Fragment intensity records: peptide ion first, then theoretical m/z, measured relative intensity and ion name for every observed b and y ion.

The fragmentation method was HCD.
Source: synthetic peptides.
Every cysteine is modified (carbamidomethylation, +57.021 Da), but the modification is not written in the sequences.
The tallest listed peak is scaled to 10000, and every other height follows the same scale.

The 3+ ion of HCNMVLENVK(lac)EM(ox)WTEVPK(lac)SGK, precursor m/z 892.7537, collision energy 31
147.113[2942] = y1
204.134[571] = y2
291.166[865] = y3
344.205[220] = y6^2
412.140[134] = b3
588.335[10000] = y5
687.404[1034] = y6
690.329[155] = y11^2
713.826[764] = b11^2
790.387[527] = y12^2
816.446[1742] = y7
917.494[1876] = y8
930.908[1119] = b14^2
1018.006[428] = y16^2
1044.963[140] = b16^2
1097.487[244] = b9
1103.573[529] = y9
1250.609[863] = y10
1270.098[542] = y20^2
1297.603[82] = b10
1379.651[1003] = y11

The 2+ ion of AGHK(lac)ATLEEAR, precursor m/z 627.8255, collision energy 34
129.066[57] = b2
175.119[1260] = y1
246.156[2305] = y2
266.125[4067] = b3
375.199[853] = y3
376.208[119] = b7^2
395.209[415] = y7^2
466.241[2271] = b4
495.267[92] = y8^2
504.241[760] = y4
505.251[101] = b9^2
537.278[1025] = b5
563.796[4565] = y9^2
592.307[768] = y10^2
617.325[1128] = y5
638.326[342] = b6
718.373[3682] = y6
751.410[174] = b7
789.410[10000] = y7
880.452[262] = b8
989.526[7871] = y8
1009.495[718] = b9
1126.585[203] = y9

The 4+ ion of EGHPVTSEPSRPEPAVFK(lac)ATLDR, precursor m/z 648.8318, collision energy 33
175.119[3523] = y1
187.071[269] = b2
259.148[183] = y6^3
290.146[986] = y2
324.130[5947] = b3
341.194[363] = y8^3
388.219[434] = y6^2
403.230[1516] = y3
421.183[256] = b4
461.753[1180] = y7^2
504.278[4609] = y4
520.251[917] = b5
575.315[10000] = y5
589.283[164] = b11^2
621.299[369] = b6
702.331[1985] = b13^2
750.857[230] = b14^2
775.431[3713] = y6
786.376[4683] = b15^2
835.910[3857] = b16^2
878.473[605] = y15^2
909.444[2489] = b17^2
922.499[3428] = y7
1021.458[390] = b10
1037.034[188] = y18^2
1177.560[219] = b11

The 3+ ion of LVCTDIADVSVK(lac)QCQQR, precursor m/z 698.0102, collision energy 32
175.119[10000] = y1
213.160[4507] = b2
216.122[1036] = y3^2
303.178[7031] = y2
431.236[4736] = y3
591.267[2512] = y4
702.349[1465] = b6
888.413[350] = b8
989.970[907] = y16^2
1173.582[278] = b11
1204.610[817] = y9

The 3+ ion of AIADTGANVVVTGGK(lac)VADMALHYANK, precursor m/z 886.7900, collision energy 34
147.113[2566] = y1
185.128[10000] = b2
256.166[1493] = b3
261.156[1498] = y2
332.193[2323] = y3
472.240[1003] = b5
495.256[3760] = y4
632.315[5107] = y5
745.399[3015] = y6
773.888[1588] = y14^2
813.410[1398] = b9
816.436[2561] = y7
824.412[2252] = y15^2
873.946[1093] = y16^2
923.480[1970] = y17^2
947.477[1532] = y8
1062.504[3081] = y9
1133.541[7529] = y10
1232.609[4944] = y11
1432.725[1234] = y12
1489.747[1659] = y13
1546.768[4624] = y14
1647.816[4990] = y15
1746.884[2061] = y16
1845.953[2302] = y17

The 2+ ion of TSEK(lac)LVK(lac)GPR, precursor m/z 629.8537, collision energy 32
175.119[3027] = y1
189.087[2144] = b2
272.172[1965] = y2
314.692[149] = y5^2
318.130[495] = b3
329.193[10000] = y3
371.235[190] = y6^2
471.293[1121] = y7^2
518.246[2354] = b4
529.309[7349] = y4
535.814[392] = y8^2
579.330[296] = y9^2
628.378[9590] = y5
631.330[762] = b5
730.398[379] = b6
741.462[9219] = y6
930.514[361] = b7
941.578[4290] = y7
1070.620[3142] = y8
1157.652[282] = y9

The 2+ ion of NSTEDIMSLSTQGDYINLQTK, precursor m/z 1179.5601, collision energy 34
202.082[4326] = b2
248.160[3655] = y2
376.219[5352] = y3
489.303[5278] = y4
547.199[8247] = b5
603.346[8574] = y5
716.430[2830] = y6
879.493[3406] = y7
1051.542[7993] = y9
1179.600[10000] = y10
1280.648[3079] = y11
1367.680[6416] = y12
1567.796[3652] = y14

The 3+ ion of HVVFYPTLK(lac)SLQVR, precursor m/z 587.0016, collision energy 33
175.119[3914] = y1
237.135[2374] = b2
274.187[1048] = y2
336.203[1284] = b3
401.743[599] = y6^2
402.246[1515] = y3
483.271[2482] = b4
515.330[1880] = y4
602.362[10000] = y5
646.335[6523] = b5
679.379[1548] = b11^2
802.478[7446] = y6
844.435[937] = b7
915.562[4348] = y7
957.519[936] = b8
1016.610[1495] = y8

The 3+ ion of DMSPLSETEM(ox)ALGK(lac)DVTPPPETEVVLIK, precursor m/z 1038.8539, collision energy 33
147.113[1802] = y1
247.075[1205] = b2
260.197[938] = y2
472.349[786] = y4
514.305[1338] = y9^2
562.832[5552] = y10^2
611.358[4436] = y11^2
947.426[822] = b17^2
1027.603[1765] = y9
1124.656[3682] = y10
1208.481[712] = b11
1221.709[10000] = y11
1321.565[648] = b12
1322.757[2615] = y12
1421.825[663] = y13

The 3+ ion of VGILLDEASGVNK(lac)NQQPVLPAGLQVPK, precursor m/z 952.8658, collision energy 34
147.113[1530] = y1
157.097[598] = b2
244.166[3130] = y2
270.181[3665] = b3
343.234[388] = y3
383.265[2347] = b4
405.248[703] = y8^2
471.293[822] = y4
496.349[864] = b5
611.376[479] = b6
641.398[880] = y6
712.435[428] = y7
809.488[9585] = y8
811.456[602] = b8
922.572[2551] = y9
955.509[728] = b10
1021.640[872] = y10
1054.578[1541] = b11
1118.693[10000] = y11
1246.752[469] = y12
1368.737[582] = b13
1482.780[383] = b14

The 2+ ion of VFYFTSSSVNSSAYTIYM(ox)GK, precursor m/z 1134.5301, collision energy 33
147.113[2781] = y1
204.134[2432] = y2
247.144[10000] = b2
351.170[2864] = y3
410.207[1666] = b3
514.233[6045] = y4
627.317[2617] = y5
728.365[3586] = y6

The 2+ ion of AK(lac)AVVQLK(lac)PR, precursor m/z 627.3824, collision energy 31
175.119[1820] = y1
272.160[10000] = b2
343.198[6138] = b3
406.753[30] = y6^2
442.266[1794] = b4
472.288[1594] = y3
541.334[567] = b5
585.372[1726] = y4
591.864[90] = y9^2
669.393[128] = b6
713.430[3381] = y5
782.477[317] = b7
812.499[5845] = y6
911.567[4221] = y7
982.593[9077] = b8
982.604[9077] = y8
1182.720[6] = y9